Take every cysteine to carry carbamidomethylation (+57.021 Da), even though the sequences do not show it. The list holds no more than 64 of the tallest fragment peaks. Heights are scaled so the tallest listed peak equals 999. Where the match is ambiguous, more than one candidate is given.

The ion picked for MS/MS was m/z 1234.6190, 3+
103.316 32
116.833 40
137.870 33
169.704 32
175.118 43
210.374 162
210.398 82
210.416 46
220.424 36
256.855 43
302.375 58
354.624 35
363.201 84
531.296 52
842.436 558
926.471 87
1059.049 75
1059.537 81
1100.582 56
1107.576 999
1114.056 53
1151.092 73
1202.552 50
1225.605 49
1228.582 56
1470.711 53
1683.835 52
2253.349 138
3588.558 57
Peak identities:
y1: 175.12
y14: 1683.84
y14^2: 842.44
y16^2: 926.47
y19^2: 1059.05
y20^2: 1107.58
y21^2: 1151.09
b14-H2O: 1470.71
internal-PPPA: 363.20
internal-PPPAPA: 531.30
Sequences that fit:
  QQQGLQDAAFSNLSPPPAPAPPCTDLDLHYLALR [about even]
Neutral mass: 3700.835 Da

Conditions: Origin (species): Homo sapiens. Sample conditions: material: cultured breast cancer cells. Digestion enzyme: trypsin. Fragmentation | HCD.